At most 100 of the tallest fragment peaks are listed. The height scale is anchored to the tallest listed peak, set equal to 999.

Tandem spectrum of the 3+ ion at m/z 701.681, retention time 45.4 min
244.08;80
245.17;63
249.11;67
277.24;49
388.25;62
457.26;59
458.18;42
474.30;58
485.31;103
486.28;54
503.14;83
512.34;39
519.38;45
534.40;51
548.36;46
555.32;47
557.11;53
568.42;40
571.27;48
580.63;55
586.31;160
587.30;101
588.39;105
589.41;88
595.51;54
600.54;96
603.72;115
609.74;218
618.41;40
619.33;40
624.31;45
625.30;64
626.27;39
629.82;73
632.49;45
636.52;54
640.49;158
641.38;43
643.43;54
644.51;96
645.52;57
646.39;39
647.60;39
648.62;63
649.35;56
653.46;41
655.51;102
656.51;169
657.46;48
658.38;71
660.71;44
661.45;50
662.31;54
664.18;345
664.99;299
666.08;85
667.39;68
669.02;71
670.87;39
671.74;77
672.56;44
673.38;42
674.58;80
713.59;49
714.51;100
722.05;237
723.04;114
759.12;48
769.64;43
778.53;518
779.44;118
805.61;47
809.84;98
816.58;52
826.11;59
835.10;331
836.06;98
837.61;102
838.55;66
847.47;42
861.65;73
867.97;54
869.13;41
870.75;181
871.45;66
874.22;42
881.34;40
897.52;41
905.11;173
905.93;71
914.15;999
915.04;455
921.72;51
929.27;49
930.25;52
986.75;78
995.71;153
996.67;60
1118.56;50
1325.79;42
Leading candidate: IYSALIDGHC(cam)EILDN(deam)GRR
Confidence: fairly high, 95%
Calculated monoisotopic mass: 2102.0215 Da; Matched intensity: 39%; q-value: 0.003; From protein: 1,3-beta-glucan synthase component FKS1 (FKS1, P38631); Organism: Saccharomyces cerevisiae; Measured neutral mass: 2102.021 Da
Peak identities: a2 249.11, b2 277.24, y3 388.25, y4-H2O 485.31, y4 503.14, b5 548.36, y16+++ 609.74, y5 618.41, b6-H2O 643.43, y11-H2O++ 655.51, b6 661.45, y11++ or y17+++ 664.18, y12++ 722.05, y13++ 778.53, y14++ 835.10, y15++ 870.75, y16-H2O++ 905.11, y16++ 914.15, y17++ 995.71

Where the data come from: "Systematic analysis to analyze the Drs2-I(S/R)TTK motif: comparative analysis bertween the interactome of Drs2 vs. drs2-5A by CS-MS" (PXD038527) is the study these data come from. The sample was prepared from Saccharomyces cerevisiae. Sample details: material: cells; treatment: DSSO crosslinking 2.5 mM; extract: GFP-Trap pull-down. The peptides result from digestion with trypsin. Precursors were fragmented using CID; instrument: LTQ Orbitrap Velos. MS2 resolution: low (0.5 m/z tolerance).